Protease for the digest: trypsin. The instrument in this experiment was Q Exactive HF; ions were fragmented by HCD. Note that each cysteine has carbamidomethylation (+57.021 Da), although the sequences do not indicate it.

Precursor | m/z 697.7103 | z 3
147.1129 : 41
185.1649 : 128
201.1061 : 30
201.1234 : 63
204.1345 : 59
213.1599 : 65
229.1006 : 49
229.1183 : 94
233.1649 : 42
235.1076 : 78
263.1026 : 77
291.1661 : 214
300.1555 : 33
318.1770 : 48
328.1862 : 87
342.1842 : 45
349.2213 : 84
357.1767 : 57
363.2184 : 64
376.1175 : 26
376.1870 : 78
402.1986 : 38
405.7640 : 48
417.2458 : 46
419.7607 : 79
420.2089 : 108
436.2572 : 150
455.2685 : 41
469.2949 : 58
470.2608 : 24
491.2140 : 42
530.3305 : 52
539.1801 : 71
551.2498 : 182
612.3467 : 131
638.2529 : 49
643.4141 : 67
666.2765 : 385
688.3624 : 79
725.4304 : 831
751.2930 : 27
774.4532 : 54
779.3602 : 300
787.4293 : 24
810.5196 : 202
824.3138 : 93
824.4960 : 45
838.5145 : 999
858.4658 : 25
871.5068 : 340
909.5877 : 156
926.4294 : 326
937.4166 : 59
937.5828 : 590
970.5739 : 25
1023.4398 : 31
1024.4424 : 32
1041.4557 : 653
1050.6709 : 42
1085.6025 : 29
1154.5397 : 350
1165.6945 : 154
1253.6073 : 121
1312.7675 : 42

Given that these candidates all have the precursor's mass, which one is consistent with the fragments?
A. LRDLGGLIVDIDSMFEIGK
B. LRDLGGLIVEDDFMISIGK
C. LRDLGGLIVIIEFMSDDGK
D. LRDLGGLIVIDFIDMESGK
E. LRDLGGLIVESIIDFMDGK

Candidate D, LRDLGGLIVIDFIDMESGK. For the b and y ions, the match counts are 13 for A, 11 for B, 13 for C, 21 for D and 11 for E.

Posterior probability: 99%
Peak identities: 147.1129 [y1]; 185.1649 [internal-IV-CO]; 201.1234 [internal-DL-CO]; 204.1345 [y2]; 213.1599 [internal-IV]; 229.1183 [internal-DL]; 291.1661 [y3]; 328.1862 [internal-VID]; 363.2184 [b7++]; 376.1175 [internal-DME]; 376.1870 [internal-IDF]; 402.1986 [y4-H2O]; 419.7607 [b8++]; 420.2089 [y4]; 469.2949 [b9++]; 491.2140 [internal-DFID]; 551.2498 [y5]; 612.3467 [b6]; 666.2765 [y6]; 725.4304 [b7]; 779.3602 [y7]; 810.5196 [a8]; 838.5145 [b8]; 909.5877 [a9]; 926.4294 [y8]; 937.5828 [b9]; 1023.4398 [y9-H2O]; 1024.4424 [y9-H2O isotope]; 1041.4557 [y9]; 1050.6709 [b10]; 1154.5397 [y10]; 1165.6945 [b11]; 1253.6073 [y11]; 1312.7675 [b12]
Likely co-fragmented peptide: DFEM(ox)VGEIADVPMILVGNK/3 at m/z 698.35, with 263.1026 [b2]; 318.1770 [y3]; 417.2458 [y4]; 530.3305 [y5]; 539.1801 [b4]; 638.2529 [b5]; 643.4141 [y6]; 774.4532 [y7]; 824.3138 [b7]; 871.5068 [y8]; 970.5739 [y9]; 1085.6025 [y10]